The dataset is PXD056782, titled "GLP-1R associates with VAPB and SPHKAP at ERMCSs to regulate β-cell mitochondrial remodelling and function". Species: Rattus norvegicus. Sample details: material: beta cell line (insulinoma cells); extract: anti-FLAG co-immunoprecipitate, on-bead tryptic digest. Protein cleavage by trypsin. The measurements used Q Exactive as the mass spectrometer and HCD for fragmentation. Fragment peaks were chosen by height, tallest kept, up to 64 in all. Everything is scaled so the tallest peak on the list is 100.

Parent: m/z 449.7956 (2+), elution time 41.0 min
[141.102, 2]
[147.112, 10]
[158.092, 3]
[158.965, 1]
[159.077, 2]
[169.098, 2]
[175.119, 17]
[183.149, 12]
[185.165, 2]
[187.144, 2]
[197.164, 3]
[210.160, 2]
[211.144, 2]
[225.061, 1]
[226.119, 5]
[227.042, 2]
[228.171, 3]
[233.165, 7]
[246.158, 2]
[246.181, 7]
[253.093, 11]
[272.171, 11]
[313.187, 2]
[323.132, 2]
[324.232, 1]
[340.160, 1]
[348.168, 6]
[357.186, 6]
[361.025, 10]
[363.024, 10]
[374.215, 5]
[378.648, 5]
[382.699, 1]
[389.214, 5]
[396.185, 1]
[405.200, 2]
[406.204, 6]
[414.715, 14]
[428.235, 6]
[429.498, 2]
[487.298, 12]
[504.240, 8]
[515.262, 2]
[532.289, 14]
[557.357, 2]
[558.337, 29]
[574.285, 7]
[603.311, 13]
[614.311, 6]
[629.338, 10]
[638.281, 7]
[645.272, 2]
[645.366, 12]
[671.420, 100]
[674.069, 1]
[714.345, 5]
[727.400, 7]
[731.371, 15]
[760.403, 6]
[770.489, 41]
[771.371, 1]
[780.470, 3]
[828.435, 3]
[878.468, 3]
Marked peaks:
158.092 y1-NH3+
175.119 y1+
210.160 b2-H2O+
211.144 b2-NH3+
228.171 b2+
246.158 y2+
313.187 internal AIQ
324.232 b3-NH3+
357.186 y3-NH3+
374.215 y3+
487.298 y4+
558.337 y5+
671.420 y6+
770.489 y7+
Match: KVLAIQAR
Est. probability: 50%
Could also be: KVLALQAR, probability 50%
Precursor neutral mass: 897.577 Da